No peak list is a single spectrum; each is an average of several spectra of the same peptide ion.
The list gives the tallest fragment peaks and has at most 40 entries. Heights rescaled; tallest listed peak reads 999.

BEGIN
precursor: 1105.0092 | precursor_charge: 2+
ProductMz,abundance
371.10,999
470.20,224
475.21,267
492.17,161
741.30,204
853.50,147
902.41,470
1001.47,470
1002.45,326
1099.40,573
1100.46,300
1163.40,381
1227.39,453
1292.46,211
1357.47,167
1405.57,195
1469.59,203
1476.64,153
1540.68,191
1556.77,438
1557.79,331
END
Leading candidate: LEQVQAALEGATEDM[Oxidation]DLM[Oxidation]GR
ID confidence: probable
Mods: oxidation on M15 and oxidation on M18; Calculated monoisotopic mass: 2208.0038 Da; Matched intensity: 51%; Cleavages seen: 8 of 19; Residues whose order the peaks leave open: L1-Q3, Q5-A6, G10-A11, T12-D16, L17-R20
Annotated peaks: b3 = 371.10, b4 = 470.20, y4-NH3 = 475.21, y4 = 492.17, b8 = 853.50, y9 = 1099.40, y9 iso1 = 1100.46, y11 = 1227.39, y13 = 1469.59, y14 = 1540.68

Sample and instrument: Taxonomy: Zea mays. Fragmented using HCD. Fragments were measured at unit resolution, so match them within 0.5 m/z.